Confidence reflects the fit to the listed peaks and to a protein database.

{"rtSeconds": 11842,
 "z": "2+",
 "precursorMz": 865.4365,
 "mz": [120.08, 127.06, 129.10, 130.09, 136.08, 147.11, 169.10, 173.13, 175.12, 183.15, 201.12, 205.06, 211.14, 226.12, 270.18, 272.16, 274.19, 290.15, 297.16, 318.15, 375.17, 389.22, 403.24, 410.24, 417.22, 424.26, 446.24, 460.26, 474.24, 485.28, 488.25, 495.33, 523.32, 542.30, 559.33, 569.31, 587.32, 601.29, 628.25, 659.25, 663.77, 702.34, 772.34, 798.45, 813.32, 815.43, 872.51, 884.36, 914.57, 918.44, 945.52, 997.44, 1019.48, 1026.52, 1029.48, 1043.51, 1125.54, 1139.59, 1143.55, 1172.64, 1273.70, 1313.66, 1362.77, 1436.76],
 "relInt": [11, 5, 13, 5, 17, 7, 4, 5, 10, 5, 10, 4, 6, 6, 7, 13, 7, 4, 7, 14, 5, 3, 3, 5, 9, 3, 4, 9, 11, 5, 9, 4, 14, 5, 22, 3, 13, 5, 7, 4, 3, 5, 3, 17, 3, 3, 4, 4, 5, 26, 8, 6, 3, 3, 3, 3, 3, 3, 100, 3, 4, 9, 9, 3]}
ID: VGLM(+15.99)GIPQPFC(+125.05)DAIK
Reliability: fairly confident, 90%
Alternative assignments: n/a
Theoretical neutral mass: 1728.8579 Da; Explained intensity: 59%; Backbone bonds with an ion: 6 of 14; Observed mass: 1728.858 Da
Annotated peaks:
* 1143.55 = y9
* 918.44 = y7
* 559.33 = a6
* 318.15 = internal-GLM(+15.99)
* 523.32 = b6-CH4SO
* 587.32 = b6
* 129.10 = a2
* 474.24 = b5
* 120.08 = immonium F
* 1313.66 = y11
* 417.22 = b4
* 270.18 = b3
* 147.11 = y1
* 211.14 = internal-IP
* 226.12 = internal-PQ
* 410.24 = b5-CH4SO
* 183.15 = internal-IP-CO
* 130.09 = y1-NH3
* 375.17 = internal-GLM(+15.99)G
* 446.24 = a5
* 205.06 = internal-M(+15.99)G
* 659.25 = internal-PFC(+125.05)DA
* 1029.48 = y8-NH3
* 569.31 = b6-H2O
* 813.32 = internal-PQPFC(+125.05)D
* 772.34 = internal-PFC(+125.05)DAI
* 1125.54 = y9-H2O

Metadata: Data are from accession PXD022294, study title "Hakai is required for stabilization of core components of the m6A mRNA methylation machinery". The sample was taken from Drosophila melanogaster. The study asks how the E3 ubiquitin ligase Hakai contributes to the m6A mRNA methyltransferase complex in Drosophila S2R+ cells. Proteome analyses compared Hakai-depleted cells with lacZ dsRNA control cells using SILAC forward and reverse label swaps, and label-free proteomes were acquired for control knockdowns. Conditions of this sample: strain: S2R+; material: cells; genotype: control knockdown (lacZ dsRNA). Digest: trypsin. The instrument was Q Exactive Plus, and the fragmentation method was HCD.